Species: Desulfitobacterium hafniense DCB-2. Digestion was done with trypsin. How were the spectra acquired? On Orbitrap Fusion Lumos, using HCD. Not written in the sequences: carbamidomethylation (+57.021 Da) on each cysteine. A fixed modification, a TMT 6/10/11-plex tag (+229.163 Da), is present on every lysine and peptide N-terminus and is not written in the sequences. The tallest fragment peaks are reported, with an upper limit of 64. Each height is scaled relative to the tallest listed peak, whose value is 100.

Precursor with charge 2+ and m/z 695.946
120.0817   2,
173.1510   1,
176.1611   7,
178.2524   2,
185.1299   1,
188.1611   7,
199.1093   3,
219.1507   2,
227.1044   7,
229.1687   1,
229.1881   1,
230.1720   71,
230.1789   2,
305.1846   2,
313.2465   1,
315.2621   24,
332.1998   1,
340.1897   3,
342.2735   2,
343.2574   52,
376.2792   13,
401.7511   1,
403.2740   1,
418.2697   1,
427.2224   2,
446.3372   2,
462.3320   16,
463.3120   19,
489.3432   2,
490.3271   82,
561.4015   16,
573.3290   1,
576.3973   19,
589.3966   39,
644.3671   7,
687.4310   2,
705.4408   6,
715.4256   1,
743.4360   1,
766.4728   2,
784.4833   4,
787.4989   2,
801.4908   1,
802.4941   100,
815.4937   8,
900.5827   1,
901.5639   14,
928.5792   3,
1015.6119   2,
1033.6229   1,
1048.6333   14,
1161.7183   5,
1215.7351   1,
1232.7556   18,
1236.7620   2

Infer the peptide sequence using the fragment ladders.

The precursor m/z of 695.946 at charge 2+ translates to a neutral mass of 1389.877 Da.

y series (read from the C-terminus; start 19.018, water plus a proton):
y1 376.2792: +357.2614 = K(+229.16)
y2 463.3120: +87.0328 = S
y3 576.3973: +113.0853 = L/I
y4 705.4408: +129.0435 = E
y5 802.4941: +97.0533 = P
y6 901.5639: +99.0698 = V
y7 1048.6333: +147.0694 = F
Delta mass, final y ion to intact peptide (MH+): 342.25 = L/I with the terminal +229.16

The b series goes from the N-terminus, and its starting value is a proton (1.007):
b1 343.2574: +342.2501 = L/I with the terminal +229.16
b2 490.3271: +147.0697 = F
b3 589.3966: +99.0695 = V
b5 815.4937: +226.0971 = possibly E + P (order not shown)
b6 928.5792: +113.0855 = L/I
b7 1015.6119: +87.0327 = S
Difference between MH+ less water and the last b ion: 357.26 = K(+229.16)

The assignment is LFVPELSK, and calculation gives its mass as 1389.864 Da. The mass differences alone cannot distinguish L from I.

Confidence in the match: secure, 99%
Ions assigned:
  376.2792 y1
  463.3120 y2
  576.3973 y3
  705.4408 y4
  802.4941 y5
  401.7511 y5 2+
  901.5639 y6
  1048.6333 y7
  343.2574 b1
  490.3271 b2
  589.3966 b3
  815.4937 b5
  928.5792 b6
  1015.6119 b7
  784.4833 y5-H2O
  315.2621 a1
  462.3320 a2
  561.4015 a3
  787.4989 a5
  900.5827 a6
  687.4310 parent-NH3 2+
  199.1093 internal-PE-CO
  227.1044 internal-PE
  340.1897 internal-PEL
  427.2224 internal-PELS
  120.0817 Imm-F
  230.1720 intact tag